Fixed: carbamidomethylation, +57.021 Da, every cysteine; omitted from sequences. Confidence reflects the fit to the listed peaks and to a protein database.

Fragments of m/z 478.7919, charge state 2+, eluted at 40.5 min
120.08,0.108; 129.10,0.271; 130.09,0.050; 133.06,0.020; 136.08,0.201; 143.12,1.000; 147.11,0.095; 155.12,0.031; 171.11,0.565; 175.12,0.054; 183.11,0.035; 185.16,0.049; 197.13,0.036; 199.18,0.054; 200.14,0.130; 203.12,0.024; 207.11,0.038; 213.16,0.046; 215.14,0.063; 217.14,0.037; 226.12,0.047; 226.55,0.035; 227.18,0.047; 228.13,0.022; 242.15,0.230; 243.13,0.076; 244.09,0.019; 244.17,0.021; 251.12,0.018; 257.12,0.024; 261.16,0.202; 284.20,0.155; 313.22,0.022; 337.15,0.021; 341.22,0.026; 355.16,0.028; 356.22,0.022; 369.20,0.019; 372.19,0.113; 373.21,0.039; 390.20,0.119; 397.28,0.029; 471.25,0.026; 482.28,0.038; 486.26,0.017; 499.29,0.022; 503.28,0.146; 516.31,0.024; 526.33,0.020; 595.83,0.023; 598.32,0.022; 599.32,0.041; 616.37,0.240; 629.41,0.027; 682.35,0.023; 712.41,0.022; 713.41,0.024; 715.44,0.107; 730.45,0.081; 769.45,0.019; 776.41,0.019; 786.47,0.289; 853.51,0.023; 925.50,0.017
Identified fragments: 147.11 -> y1, 261.16 -> y2, 390.20 -> y3, 503.28 -> y4, 616.37 -> y5, 715.44 -> y6, 786.47 -> y7, 171.11 -> b2, 242.15 -> b3, 341.22 -> b4, 129.10 -> y1-H2O, 130.09 -> y1-NH3, 372.19 -> y3-H2O, 486.26 -> y4-NH3, 769.45 -> y7-NH3, 143.12 -> a2, 313.22 -> a4, 185.16 -> internal VL-CO, 199.18 -> internal LI-CO, 213.16 -> internal VL, 227.18 -> internal LI, 244.09 -> internal EN, 284.20 -> internal AVL, 356.22 -> internal LIE, 397.28 -> internal AVLI
Possible identities:
#1 AVAVLIENK: 99%
Modifications: none
Theoretical neutral mass: 955.5702 Da
Error: -1.0 ppm
Cleavages seen: 7 of 8
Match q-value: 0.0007
From protein: Alcohol dehydrogenase, class IV (Ferpe_1132, H9UCJ0)
Position in protein: 98-106
Taxon: Fervidobacterium pennivorans
Neutral mass: 955.569 Da
Residues whose order the peaks leave open: A1-V2

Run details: Species of origin: Fervidobacterium pennivorans DSM 9078. Proteins were subjected to digestion with trypsin. Mass spectrometer used: Orbitrap Exploris 480.